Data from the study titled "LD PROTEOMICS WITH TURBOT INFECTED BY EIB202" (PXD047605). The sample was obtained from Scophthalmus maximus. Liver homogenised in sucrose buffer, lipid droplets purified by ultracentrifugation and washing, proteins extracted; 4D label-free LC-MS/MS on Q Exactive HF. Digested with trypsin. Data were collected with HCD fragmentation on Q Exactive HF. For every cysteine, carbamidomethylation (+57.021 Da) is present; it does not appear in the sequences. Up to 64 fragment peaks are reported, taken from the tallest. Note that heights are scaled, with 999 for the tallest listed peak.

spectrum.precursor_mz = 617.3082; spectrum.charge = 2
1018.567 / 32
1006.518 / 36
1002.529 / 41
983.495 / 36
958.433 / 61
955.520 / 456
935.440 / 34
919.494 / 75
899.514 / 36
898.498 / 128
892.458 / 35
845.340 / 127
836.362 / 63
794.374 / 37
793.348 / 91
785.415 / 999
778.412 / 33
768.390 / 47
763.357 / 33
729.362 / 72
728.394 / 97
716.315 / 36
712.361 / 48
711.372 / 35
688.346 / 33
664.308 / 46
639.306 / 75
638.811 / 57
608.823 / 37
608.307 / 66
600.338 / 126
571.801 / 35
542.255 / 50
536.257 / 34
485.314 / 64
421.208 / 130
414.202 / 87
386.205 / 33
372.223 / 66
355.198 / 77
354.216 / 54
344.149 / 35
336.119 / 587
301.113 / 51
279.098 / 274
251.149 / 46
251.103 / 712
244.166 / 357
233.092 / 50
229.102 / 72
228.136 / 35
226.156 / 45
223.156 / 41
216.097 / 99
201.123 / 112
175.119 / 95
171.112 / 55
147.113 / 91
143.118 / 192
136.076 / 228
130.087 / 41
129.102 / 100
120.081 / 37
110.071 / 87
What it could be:
1) N[+0.9840]YGIGQDIQPK | very strong
Mods: deamidation on N1; Theoretical neutral mass: 1232.6037 Da; Neutral mass: 1232.602 Da; Residues whose order the peaks leave open: N1-Y2, D7-I8
Assigned peaks: 785.415 y7 | 251.103 a2 | 336.119 b3 | 955.520 y9 | 244.166 y2 | 279.098 b2 | 136.076 Imm-Y | 143.118 internal-GI-CO | 898.498 y8 | 600.338 y5 | 129.102 y1-H2O | 728.394 y6 | 147.113 y1 | 355.198 y3-NH3 | 372.223 y3 | 608.307 precursor-H2O^2 | 171.112 internal-GI | 354.216 y3-H2O | 301.113 internal-GQD | 768.390 y7-NH3 | 226.156 y2-H2O | 130.087 y1-NH3 | 228.136 internal-GIG | 711.372 y6-NH3